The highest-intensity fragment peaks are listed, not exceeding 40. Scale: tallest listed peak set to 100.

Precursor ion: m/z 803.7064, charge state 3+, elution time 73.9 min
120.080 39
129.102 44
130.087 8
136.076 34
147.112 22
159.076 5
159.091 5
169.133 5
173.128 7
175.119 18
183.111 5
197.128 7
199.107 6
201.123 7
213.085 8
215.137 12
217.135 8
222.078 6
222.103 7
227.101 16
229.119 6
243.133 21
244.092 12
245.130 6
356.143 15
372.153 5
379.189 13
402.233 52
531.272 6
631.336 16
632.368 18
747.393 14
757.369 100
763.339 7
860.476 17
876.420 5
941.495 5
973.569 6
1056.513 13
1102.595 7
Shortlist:
- MKN(+0.98)GMTVLMMGSADALPEEPSAK [0.80]
- something else [0.20]
Observed mass: 2408.097 Da
Fragment matches: y7 at 757.369, y4 at 402.233, y1-H2O at 129.102, y1 at 147.112, int. PEE at 356.143, y7 2+ at 379.189, y10 at 1056.513, y1-NH3 at 130.087, b7 at 763.339, y2-NH3 at 201.123, y5 at 531.272, b8 at 876.420, y9 at 941.495

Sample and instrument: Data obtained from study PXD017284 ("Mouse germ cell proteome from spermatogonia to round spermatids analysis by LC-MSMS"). The material is from Mus musculus. Sample details: material: male germ cells; fraction: fraction 1. Proteins were proteolysed with trypsin. Mass spectrometer Q Exactive HF, fragmentation HCD.